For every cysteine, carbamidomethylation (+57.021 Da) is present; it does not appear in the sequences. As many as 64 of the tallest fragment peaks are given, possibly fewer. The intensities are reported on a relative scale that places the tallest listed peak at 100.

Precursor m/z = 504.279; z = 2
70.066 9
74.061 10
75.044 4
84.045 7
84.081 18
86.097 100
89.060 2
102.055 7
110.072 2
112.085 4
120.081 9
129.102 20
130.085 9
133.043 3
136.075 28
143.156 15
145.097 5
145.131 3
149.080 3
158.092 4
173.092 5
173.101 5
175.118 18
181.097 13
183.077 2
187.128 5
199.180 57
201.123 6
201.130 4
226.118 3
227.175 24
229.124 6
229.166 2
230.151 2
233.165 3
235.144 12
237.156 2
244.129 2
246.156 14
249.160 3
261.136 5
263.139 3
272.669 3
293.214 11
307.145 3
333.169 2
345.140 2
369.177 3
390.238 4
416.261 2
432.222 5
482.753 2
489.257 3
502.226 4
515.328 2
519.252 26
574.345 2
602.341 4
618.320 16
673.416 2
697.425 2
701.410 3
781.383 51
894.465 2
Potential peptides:
1) IIYVSGEAR (0.99)
Chemical formula: C45H74N12O14; Monoisotopic mass: 1006.5447 Da; Bonds covered: 7 of 8; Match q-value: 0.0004
Annotation: E-H2O immonium = 84.045, L/I immonium = 86.097, E immonium = 102.055, Y immonium = 136.075, y1-NH3 = 158.092, y1 = 175.118, a2 = 199.180, internal VSG-H2O = 226.118, b2 = 227.175, internal YV-CO = 235.144, internal VSG = 244.129, y2 = 246.156, internal YV = 263.139, internal SGEA = 345.140, b3 = 390.238, y4 = 432.222, y5-NH3 = 502.226, y5 = 519.252, y6 = 618.320, y7 = 781.383, y8 = 894.465

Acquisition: The study examines the role of acylamino acid-releasing enzymes (AARE), proteases acting on oxidized proteins, in plant ageing in the moss Physcomitrella and in Arabidopsis. Proteomics here covers immunoprecipitations of Citrine-tagged PpAARE isoforms from Physcomitrella protonema to identify the tagged protein and its interaction partners, including other AARE isoforms. Sample conditions: organism: Physcomitrella patens. Peptides were generated by digestion with trypsin. Analysis was carried out on Q Exactive.